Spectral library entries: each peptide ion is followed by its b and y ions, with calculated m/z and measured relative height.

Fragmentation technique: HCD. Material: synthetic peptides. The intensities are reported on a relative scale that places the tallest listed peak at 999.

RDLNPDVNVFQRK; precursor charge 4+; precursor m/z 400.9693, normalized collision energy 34
147.113	290	y1
272.135	999	b2
289.674	60	y4++
303.214	70	y2
339.208	60	y5++
368.205	120	y9+++
385.219	529	b3
396.230	110	y6++
431.272	270	y3
445.764	130	y7++
499.262	380	b4
503.277	120	y8++
551.804	260	y9++
578.341	440	y4
677.409	170	y5
791.452	210	y6
890.521	70	y7
1005.548	80	y8

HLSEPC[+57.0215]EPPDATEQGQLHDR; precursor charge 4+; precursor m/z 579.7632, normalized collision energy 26
175.119	30	y1
251.150	80	b2
282.642	10	b5++
362.658	30	b6++
427.205	50	y3
456.216	50	y12+++
467.225	280	b4
488.567	959	y13+++
540.289	50	y4
542.263	20	y9++
564.278	60	b5
577.781	40	y10++
617.264	20	b11++
635.295	60	y11++
683.821	450	y12++
724.308	130	b6
732.347	999	y13++
853.351	300	b7
982.470	10	y8
1083.518	10	y9

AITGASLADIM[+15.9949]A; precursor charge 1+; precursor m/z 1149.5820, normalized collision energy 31
237.090	470	y2
343.198	300	b4
350.174	280	y3
414.235	310	b5
501.267	999	b6
536.238	170	y5
614.351	480	b7
685.388	210	b8
800.415	789	b9

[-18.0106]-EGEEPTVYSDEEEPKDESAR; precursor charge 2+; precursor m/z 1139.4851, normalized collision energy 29
175.119	120	y1
246.156	40	y2
298.103	90	b3
333.188	160	y3
427.146	210	b4
462.231	360	y4
524.199	70	b5
577.258	190	y5
625.246	300	b6
696.300	120	y12++
724.315	170	b7
777.831	270	y13++
802.405	889	y7
827.366	200	y14++
887.378	150	b8
926.416	999	y16++
931.448	210	y8
974.410	50	b9
990.937	80	y17++
1060.491	140	y9
1189.533	260	y10
1304.560	190	y11
1391.592	709	y12
1554.655	889	y13
1653.724	80	y14

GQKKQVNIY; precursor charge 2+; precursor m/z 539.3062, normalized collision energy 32
182.081	859	y1
186.087	589	b2
295.165	729	y2
314.182	40	b3
335.206	140	b6++
392.227	589	b7++
442.277	170	b4
446.766	110	y7++
448.769	999	b8++
508.277	60	y4
570.336	270	b5
669.404	649	b6
764.430	240	y6
783.447	959	b7
892.525	410	y7

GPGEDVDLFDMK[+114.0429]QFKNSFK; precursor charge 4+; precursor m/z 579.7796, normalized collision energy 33
147.113	150	y1
155.081	90	b2
212.103	60	b3
294.181	100	y2
341.146	110	b4
381.213	110	y3
456.173	280	b5
495.256	220	y4
511.922	90	y11+++
555.241	90	b6
570.812	200	y8++
623.351	120	y5
636.332	450	y9++
670.268	500	b7
693.845	999	y10++
767.380	909	y11++
770.420	200	y6
783.352	160	b8
823.922	270	y12++
881.435	380	y13++
898.478	240	y7
988.483	90	y15++
1140.616	60	y8

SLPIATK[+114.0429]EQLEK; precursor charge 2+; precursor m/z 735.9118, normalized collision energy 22
147.113	10	y1
201.123	30	b2
276.155	20	y2
298.176	20	b3
389.239	10	y3
411.260	10	b4
482.297	20	b5
517.298	20	y4
635.854	999	y10++
646.341	20	y5
692.396	10	y11++
825.483	10	b7
888.479	20	y6
989.526	60	y7
1060.563	80	y8
1173.647	20	y9
1270.700	50	y10
1324.711	20	b11

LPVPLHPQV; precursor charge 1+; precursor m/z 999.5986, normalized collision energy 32
211.144	100	b2
310.213	130	b3
343.198	440	y3
407.265	190	b4
480.257	280	y4
520.349	160	b5
657.408	999	b6
690.393	839	y6
754.461	50	b7
789.462	70	y7
882.520	60	b8
886.515	110	y8

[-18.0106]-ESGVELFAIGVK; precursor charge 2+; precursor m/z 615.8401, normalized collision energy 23
147.113	210	y1
246.181	50	y2
303.203	490	y3
355.161	669	b4
416.287	160	y4
438.763	40	y8++
484.204	619	b5
487.324	380	y5
560.324	20	y11++
597.288	300	b6
634.392	829	y6
744.356	190	b7
747.476	809	y7
815.393	210	b8
876.519	999	y8
928.477	70	b9
985.499	50	b10
1084.567	20	b11

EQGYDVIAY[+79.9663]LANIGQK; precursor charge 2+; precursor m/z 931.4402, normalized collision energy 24
147.113	70	y1
258.108	70	b2
315.130	30	b3
332.193	290	y3
445.277	80	y4
478.193	30	b4
559.320	200	y5
593.220	60	b5
630.357	220	y6
692.289	240	b6
743.441	250	y7
805.373	130	b7
866.919	20	y15++
876.410	60	b8
986.471	350	y8
1057.508	999	y9
1119.439	30	b9
1170.592	969	y10
1232.523	30	b10
1269.660	220	y11
1303.561	30	b11
1384.687	220	y12
1530.688	30	b13
1604.772	70	y14

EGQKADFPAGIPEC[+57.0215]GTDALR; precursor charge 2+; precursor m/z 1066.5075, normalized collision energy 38
175.119	290	y1
315.130	70	b3
359.240	559	y3
514.262	70	b5
629.289	70	b6
776.357	70	b7
792.367	180	y7
1018.462	999	y9
1131.546	80	y10
1188.568	210	y11
1259.605	200	y12
1356.658	909	y13
1503.726	180	y14
1689.790	60	y16

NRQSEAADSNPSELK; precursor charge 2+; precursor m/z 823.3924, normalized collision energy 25
147.113	330	y1
260.197	729	y2
271.151	170	b2
389.239	140	y3
399.210	40	b3
486.242	40	b4
537.234	80	b10++
573.324	659	y5
585.760	50	b11++
615.284	240	b5
629.276	110	b12++
686.322	130	b6
687.367	100	y6
693.798	240	b13++
750.340	170	b14++
757.359	190	b7
766.371	60	y14++
774.399	919	y7
872.386	999	b8
889.426	90	y8
959.418	180	b9
960.463	160	y9
1031.500	150	y10
1073.461	919	b10
1257.545	110	b12
1375.634	90	y13
1386.588	569	b13
1499.672	240	b14

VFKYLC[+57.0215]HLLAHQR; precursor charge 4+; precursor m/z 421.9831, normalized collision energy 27
175.119	130	y1
220.622	60	y3++
247.144	70	b2
303.178	160	y2
369.224	130	y6++
375.239	50	b3
415.899	50	b10+++
437.564	130	y10+++
437.754	120	y7++
440.236	180	y3
480.263	430	y11+++
511.274	370	y4
517.769	330	y8++
529.286	559	y12+++
531.284	60	b8++
538.302	50	b4
574.311	250	y9++
624.358	380	y5
655.843	999	y10++
719.890	120	y11++
737.442	160	y6
874.501	60	y7

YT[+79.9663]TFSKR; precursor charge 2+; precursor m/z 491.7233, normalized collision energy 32
175.119	490	y1
269.161	140	y4++
303.214	100	y2
319.685	180	y5++
345.085	40	b2
390.246	619	y3
537.314	999	y4
638.362	839	y5